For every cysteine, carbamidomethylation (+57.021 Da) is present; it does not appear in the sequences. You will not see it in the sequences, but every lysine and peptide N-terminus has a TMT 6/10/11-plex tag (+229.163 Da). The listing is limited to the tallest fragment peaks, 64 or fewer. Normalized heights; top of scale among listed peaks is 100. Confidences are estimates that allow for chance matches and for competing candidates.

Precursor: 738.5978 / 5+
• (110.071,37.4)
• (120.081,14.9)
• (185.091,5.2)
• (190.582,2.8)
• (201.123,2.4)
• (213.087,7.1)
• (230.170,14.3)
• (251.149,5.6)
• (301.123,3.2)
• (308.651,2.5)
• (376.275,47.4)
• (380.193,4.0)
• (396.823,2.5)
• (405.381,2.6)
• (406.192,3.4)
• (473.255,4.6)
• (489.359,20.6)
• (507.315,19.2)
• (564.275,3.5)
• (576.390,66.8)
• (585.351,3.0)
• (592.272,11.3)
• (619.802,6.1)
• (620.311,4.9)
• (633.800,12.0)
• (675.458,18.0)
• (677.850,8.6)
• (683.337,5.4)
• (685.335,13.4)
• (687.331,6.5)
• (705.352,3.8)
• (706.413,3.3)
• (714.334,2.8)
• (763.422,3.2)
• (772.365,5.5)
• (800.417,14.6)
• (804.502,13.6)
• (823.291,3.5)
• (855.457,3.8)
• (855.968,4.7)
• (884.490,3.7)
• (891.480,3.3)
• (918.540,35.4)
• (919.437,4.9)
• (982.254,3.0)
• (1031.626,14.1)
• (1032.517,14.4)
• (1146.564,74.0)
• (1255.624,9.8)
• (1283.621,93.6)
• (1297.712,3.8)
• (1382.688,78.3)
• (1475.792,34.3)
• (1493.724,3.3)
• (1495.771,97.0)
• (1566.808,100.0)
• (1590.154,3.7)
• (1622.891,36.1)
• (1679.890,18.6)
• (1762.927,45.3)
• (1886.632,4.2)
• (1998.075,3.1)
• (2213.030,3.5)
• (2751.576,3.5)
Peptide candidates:
1) ENPDSFLNHVLALTAQSPDIEHLNEVSLK 99%
Formula: C158[13C]8H264N40[15N]2O52 | Calculated monoisotopic mass: 3687.9514 Da | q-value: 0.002 | Source protein: Nesprin-2 (SYNE2, Q8WXH0) | Location: 5529-5557 | Protein's organism: Homo sapiens | Residues whose order the peaks leave open: E1-N2, P3-D4, T14-Q16, D19-H22
Explained peaks:
mz,ion
376.275,y1+ +K
489.359,y2+ +L
576.390,y3+ +S
675.458,y4+ +V
804.502,y5+ +E
918.540,y6+ +N
1031.626,y7+ +L
763.422,y11++
1622.891,y12+ +P
855.457,y13++ +S
473.255,b2+ +EN
685.335,b4+ +PD
772.365,b5+ +S
919.437,b6+ +F
1032.517,b7+ +L
1146.564,b8+ +N
1283.621,b9+ +H
1382.688,b10+ +V
1495.771,b11+ +L
1566.808,b12+ +A
1679.890,b13+ +L
507.315,y7-H2O++
633.800,b9-NH3++
683.337,b10-NH3++
1762.927,b14-H2O+
1255.624,a9+
185.091,int. SP
201.123,int. SL
213.087,int. PD
251.149,int. HL
380.193,int. IEH
592.272,int. PDIEH
705.352,int. PDIEHL
110.071,H immonium
120.081,F immonium
230.170,tag ion

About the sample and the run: The sample is from Homo sapiens. Experimental condition: strain: hiPSC-derived retinal pigment epithelium (from IMR-90 fibroblast iPSCs); material: cells. For digestion, trypsin was used. MS instrument: Q Exactive. Where isotope peaks gave a fragment's charge, it was converted to its singly charged m/z.